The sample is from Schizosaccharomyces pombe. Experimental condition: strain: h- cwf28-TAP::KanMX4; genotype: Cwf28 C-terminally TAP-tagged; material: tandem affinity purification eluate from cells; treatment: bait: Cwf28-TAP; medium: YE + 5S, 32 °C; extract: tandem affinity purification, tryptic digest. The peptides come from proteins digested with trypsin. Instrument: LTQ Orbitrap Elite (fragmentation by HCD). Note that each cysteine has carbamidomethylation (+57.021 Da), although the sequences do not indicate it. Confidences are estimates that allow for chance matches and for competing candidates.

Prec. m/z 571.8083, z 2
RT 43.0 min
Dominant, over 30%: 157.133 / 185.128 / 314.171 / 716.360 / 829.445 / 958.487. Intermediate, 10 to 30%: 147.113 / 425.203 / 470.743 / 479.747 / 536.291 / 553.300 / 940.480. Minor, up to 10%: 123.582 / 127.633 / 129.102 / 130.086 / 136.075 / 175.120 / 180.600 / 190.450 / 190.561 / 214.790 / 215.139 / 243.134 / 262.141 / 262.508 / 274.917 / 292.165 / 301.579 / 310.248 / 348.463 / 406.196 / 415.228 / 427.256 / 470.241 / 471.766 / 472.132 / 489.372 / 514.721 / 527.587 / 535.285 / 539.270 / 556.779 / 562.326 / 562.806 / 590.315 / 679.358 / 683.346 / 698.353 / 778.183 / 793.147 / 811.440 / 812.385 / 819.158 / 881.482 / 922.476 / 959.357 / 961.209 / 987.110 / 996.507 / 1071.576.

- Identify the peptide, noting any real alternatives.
  ALELYKYDK
P(correct): 99%
Lower-ranked matches: none

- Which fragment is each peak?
  y1-H2O: 129.10
y1-NH3: 130.09
Imm-Y: 136.08
y1: 147.11
a2: 157.13
b2: 185.13
int. LE-CO: 215.14
int. LE: 243.13
y2: 262.14
int. YK: 292.17
b3: 314.17
int. ELY: 406.20
y6++: 415.23
y3: 425.20
b4: 427.26
y7-H2O++: 470.74
y7++: 479.75
y4-H2O: 535.29
y8++: 536.29
y4: 553.30
a5: 562.33
p-H2O++: 562.81
b5: 590.32
y5-H2O: 698.35
y5: 716.36
y6-H2O: 811.44
y6: 829.45
b7: 881.48
y7-H2O: 940.48
y7: 958.49
b8: 996.51
y8: 1071.58

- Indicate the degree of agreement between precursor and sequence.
  The expected m/z is 571.8082, making the error +0.1 ppm.